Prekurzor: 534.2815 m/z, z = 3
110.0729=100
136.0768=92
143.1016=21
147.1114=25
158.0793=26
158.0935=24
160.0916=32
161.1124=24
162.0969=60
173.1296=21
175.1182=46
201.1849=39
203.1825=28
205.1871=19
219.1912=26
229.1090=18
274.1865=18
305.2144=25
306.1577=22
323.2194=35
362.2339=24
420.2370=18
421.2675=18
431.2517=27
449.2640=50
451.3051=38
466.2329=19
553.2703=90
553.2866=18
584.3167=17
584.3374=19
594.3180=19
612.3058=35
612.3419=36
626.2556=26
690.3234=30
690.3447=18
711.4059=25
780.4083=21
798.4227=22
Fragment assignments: 175.1182 y(1); 466.2329 y(4); 553.2703 y(5); 690.3234 y(6); 362.2339 b(1); 449.2640 b(2); 711.4059 b(4); 798.4227 b(5); 158.0935 y(1)-NH3; 431.2517 b(2)-H2O; 594.3180 b(3)-H2O; 780.4083 b(5)-H2O; 421.2675 a(2); 584.3374 a(3); 110.0729 Imm-H; 136.0768 Imm-Y
What it could be:
1) [iTRAQ8plex]-GSYVSIHSSGFR (confident)
Mods: an iTRAQ 8-plex tag on the N-terminus
Formula: C64[13C]7H109N20[15N]O21
Precursor error: -5.3 ppm
Explained intensity: 49%
Bond coverage: 8 of 11
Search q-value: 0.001
Observed mass: 1599.823 Da
Residues whose order the peaks leave open: Y3-V4, S9-F11

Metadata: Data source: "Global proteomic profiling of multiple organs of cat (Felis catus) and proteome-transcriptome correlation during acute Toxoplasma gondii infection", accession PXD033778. The sample was prepared from Felis catus. Conditions of this sample: time: 7 days post-infection. Protein cleavage by trypsin. Spectrometer: TripleTOF 5600.